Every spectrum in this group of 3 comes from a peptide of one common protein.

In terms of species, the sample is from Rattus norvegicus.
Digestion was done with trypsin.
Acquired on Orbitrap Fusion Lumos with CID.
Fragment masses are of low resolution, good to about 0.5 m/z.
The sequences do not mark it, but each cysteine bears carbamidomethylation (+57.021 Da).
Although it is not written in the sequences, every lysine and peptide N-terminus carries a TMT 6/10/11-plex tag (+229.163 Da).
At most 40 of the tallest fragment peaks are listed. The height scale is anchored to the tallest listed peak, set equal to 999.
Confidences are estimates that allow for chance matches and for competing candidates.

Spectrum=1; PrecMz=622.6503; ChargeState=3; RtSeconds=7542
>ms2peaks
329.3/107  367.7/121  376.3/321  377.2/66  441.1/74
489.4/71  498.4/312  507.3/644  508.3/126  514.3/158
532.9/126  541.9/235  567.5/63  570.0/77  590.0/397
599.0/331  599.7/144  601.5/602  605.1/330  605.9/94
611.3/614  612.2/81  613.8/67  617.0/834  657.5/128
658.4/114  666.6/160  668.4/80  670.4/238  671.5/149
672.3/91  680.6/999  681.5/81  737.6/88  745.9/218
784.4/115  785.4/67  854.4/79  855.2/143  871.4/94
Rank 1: FHYGFNSNYMK - firm
Interpreted peaks: 367.7 b4++ | 376.3 y1 | 377.2 b1 | 441.1 b5++ | 498.4 b6++ | 507.3 y2 | 508.3 y2 isotope | 514.3 b2 | 532.9 b7-H2O++ | 541.9 b7++ | 599.0 b8++ | 617.0 prec-H2O+++ | 670.4 y3 | 680.6 b9++ | 784.4 y4 | 785.4 y4 isotope | 854.4 y5-NH3 | 871.4 y5

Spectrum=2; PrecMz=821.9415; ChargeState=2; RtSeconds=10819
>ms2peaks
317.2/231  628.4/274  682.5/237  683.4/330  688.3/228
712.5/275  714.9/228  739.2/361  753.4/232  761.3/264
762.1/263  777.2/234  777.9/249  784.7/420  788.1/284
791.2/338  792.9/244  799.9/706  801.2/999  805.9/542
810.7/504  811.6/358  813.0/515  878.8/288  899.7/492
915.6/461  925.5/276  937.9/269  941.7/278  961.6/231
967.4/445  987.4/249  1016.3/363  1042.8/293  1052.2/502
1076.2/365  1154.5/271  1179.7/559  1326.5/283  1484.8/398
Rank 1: SFYTMTPLLGQR - firm
Interpreted peaks: 317.2 b1 | 683.4 y6 | 784.7 y7 | 813.0 prec-H2O++ | 915.6 y8 | 1016.3 y9 | 1179.7 y10 | 1326.5 y11

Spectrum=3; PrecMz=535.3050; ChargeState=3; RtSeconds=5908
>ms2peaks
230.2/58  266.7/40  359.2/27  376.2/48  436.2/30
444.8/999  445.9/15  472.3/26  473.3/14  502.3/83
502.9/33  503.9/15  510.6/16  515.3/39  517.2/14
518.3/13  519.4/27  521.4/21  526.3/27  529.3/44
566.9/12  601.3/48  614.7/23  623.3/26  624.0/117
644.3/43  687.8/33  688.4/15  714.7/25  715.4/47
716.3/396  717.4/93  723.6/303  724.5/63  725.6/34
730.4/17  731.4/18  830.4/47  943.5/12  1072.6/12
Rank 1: ELEDGGLERK - firm
Interpreted peaks: 266.7 y2++ | 376.2 y1 | 444.8 y6++ | 472.3 b2 | 502.3 y7++ | 515.3 y2-NH3 | 529.3 prec-H2O+++ | 601.3 b3 | 623.3 y9++ | 644.3 y3-NH3 | 716.3 b4 | 717.4 b4 isotope | 830.4 b6 | 943.5 b7 | 1072.6 b8

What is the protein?
Epoxide hydrolase 1 (Ephx1, P07687).

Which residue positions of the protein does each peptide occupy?
FHYGFNSNYMK (81-91), SFYTMTPLLGQR (256-267), ELEDGGLERK (339-348).

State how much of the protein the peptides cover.
7% coverage, from 33 of 455 residues.